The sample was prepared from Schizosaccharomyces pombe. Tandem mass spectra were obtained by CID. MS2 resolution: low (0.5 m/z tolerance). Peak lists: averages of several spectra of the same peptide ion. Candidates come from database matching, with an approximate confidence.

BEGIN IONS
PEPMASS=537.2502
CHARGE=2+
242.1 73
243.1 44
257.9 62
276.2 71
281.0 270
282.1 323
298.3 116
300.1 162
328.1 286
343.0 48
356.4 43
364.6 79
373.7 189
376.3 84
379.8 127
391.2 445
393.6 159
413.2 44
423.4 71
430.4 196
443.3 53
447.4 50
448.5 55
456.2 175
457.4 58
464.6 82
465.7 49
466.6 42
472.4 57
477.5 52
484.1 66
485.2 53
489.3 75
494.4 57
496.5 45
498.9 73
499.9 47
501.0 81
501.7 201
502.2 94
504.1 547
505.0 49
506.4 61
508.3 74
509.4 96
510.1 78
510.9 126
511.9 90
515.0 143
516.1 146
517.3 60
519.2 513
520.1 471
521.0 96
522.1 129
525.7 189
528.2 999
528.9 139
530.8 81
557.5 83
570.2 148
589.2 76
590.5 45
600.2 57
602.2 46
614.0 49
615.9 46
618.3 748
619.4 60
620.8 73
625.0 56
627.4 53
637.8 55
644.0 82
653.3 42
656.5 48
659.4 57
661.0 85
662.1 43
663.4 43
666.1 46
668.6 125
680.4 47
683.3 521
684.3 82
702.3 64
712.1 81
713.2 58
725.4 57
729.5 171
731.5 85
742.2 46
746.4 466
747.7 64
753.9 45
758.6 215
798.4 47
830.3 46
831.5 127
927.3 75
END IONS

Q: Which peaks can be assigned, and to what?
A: 276.2 [y2+] | 391.2 [y3+] | 504.1 [y4+] | 618.3 [y5+] | 746.4 [y6+] | 373.7 [y6++] | 430.4 [y7++] | 328.1 [b3+] | 456.2 [b4+] | 570.2 [b5+] | 683.3 [b6+] | 798.4 [b7+] | 927.3 [b8+] | 300.1 [a3+] | 528.2 [precursor-H2O++] | 457.4 [b4+ isotope] | 505.0 [y4+ isotope] | 619.4 [y5+ isotope] | 684.3 [b6+ isotope]

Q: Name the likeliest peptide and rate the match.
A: C[Pyro-carbamidomethyl]AIQNIDEK
Assignment confidence: 0.99
Lower-ranked matches: none in contention